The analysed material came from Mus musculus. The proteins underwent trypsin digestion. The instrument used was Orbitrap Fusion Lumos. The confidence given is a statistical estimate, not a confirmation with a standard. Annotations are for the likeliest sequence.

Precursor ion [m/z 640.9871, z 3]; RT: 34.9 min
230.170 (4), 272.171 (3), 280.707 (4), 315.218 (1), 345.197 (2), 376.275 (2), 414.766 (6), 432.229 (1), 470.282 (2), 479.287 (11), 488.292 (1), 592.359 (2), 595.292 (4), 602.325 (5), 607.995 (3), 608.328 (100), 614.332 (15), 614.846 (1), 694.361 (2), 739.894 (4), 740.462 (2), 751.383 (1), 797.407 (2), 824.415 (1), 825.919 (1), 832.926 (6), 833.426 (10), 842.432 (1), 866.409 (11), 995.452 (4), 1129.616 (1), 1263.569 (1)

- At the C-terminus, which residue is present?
  Arginine, i.e. R.

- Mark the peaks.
  345.197 -> b1+, 432.229 -> b2+, 595.292 -> b3+, 694.361 -> b4+, 751.383 -> b5+, 866.409 -> b6+, 995.452 -> b7+, 614.846 -> y9-H3PO4++, 739.894 -> y11-H3PO4++, 608.328 -> parent-H3PO4+++, 230.170 -> intact tag

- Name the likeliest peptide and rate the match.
  (tmt)-DSYVGDEARS(ph)K(tmt)R
Probability: 0.90
Other candidates: n/a